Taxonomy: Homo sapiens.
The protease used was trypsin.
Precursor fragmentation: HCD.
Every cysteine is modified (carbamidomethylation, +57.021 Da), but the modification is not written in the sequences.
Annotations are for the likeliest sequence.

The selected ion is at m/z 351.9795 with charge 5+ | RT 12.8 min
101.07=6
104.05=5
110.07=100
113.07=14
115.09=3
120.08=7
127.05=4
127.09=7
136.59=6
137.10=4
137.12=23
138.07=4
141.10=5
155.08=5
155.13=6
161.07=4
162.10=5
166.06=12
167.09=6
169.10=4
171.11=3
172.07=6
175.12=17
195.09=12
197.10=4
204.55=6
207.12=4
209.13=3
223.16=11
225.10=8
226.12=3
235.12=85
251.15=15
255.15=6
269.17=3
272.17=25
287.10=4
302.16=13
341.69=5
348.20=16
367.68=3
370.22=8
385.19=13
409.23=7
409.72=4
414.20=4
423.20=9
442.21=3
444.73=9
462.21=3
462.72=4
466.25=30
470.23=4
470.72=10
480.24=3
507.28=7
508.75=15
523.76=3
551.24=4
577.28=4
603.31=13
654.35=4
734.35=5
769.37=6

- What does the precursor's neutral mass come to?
  First m/z − 1.00728, then × 5: 1754.861 Da.

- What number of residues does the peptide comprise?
  The peptide is 16 residues long.

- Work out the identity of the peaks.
  - imm. Q, 101.07
- imm. M, 104.05
- imm. H, 110.07
- int. GP-CO, 127.09
- y2++, 136.59
- int. PA-CO, 141.10
- int. GP, 155.08
- int. HG-CO, 167.09
- int. PA, 169.10
- y1, 175.12
- int. HG, 195.09
- int. SH-CO, 197.10
- a2, 207.12
- int. HL-CO, 223.16
- int. SH, 225.10
- int. PQ, 226.12
- b2, 235.12
- int. HL, 251.15
- y2-NH3, 255.15
- y2, 272.17
- y5++, 302.16
- b3, 348.20
- y6++, 367.68
- b11+++, 385.19
- y3, 409.23
- y11+++, 414.20
- y7-NH3++, 423.20
- y4, 466.25
- y13+++, 470.23
- y8++, 480.24
- y9++, 508.75
- int. PQMHG, 551.24
- y5, 603.31
- y6, 734.35

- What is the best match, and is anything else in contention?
  PHLPASHGPQMHGHPR - high